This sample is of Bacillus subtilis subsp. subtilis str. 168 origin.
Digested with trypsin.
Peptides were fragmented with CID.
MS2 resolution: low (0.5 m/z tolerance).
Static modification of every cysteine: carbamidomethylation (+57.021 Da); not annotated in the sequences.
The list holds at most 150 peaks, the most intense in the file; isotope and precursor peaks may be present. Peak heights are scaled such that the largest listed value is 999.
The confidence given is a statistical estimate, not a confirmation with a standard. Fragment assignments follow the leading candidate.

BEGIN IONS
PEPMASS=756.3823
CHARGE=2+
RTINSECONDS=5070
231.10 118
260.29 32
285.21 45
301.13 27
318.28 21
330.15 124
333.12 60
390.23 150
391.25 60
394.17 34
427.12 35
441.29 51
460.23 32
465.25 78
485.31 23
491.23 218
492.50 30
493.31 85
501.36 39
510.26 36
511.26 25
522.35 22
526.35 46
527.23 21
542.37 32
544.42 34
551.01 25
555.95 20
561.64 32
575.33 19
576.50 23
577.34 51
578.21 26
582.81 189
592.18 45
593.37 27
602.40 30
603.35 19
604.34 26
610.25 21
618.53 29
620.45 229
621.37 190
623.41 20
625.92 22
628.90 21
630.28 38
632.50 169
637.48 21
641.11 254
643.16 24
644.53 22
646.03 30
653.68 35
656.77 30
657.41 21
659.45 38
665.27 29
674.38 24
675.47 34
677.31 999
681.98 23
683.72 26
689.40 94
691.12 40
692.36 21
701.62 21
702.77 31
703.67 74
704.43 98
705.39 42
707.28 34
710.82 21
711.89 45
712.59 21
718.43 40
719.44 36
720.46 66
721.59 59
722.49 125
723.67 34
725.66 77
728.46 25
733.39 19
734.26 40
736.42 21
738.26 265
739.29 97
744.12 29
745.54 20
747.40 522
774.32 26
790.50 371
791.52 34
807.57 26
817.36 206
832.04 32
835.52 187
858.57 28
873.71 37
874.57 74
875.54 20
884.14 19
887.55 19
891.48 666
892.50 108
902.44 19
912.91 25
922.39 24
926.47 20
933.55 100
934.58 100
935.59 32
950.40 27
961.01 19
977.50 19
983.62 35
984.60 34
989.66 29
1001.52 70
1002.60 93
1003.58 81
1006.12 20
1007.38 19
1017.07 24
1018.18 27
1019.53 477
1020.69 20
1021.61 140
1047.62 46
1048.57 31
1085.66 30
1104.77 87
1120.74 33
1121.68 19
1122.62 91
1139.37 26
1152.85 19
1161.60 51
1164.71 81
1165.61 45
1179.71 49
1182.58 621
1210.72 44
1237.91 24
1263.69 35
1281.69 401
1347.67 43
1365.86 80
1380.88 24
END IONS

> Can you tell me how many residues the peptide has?
Residue count: 13.

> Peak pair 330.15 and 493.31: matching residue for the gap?
The residue matching the gap of 163.16 is tyrosine (Y), residue mass 163.06.

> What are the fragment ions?
m/z 390.23: y3
m/z 491.23: y4
m/z 620.45: y5
m/z 677.31: y6
m/z 790.50: y7
m/z 891.48: y8
m/z 1019.53: y9
m/z 1182.58: y10
m/z 1281.69: y11
m/z 231.10: b2
m/z 330.15: b3
m/z 493.31: b4
m/z 621.37: b5
m/z 722.49: b6
m/z 835.52: b7
m/z 892.50: b8
m/z 1021.61: b9
m/z 1122.62: b10
m/z 1001.52: y9-H2O
m/z 1002.60: y9-NH3
m/z 582.81: y10-H2O²⁺
m/z 1263.69: y11-H2O
m/z 632.50: y11-H2O²⁺
m/z 604.34: b5-NH3
m/z 704.43: b6-H2O
m/z 1161.60: b11-H2O
m/z 1347.67: b12-H2O
m/z 465.25: a4
m/z 747.40: precursor-H2O²⁺
m/z 723.67: b6 iso1
m/z 791.52: y7 iso1
m/z 1020.69: y9 iso1

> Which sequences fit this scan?
* MVVYQTIGETGWK, 0.99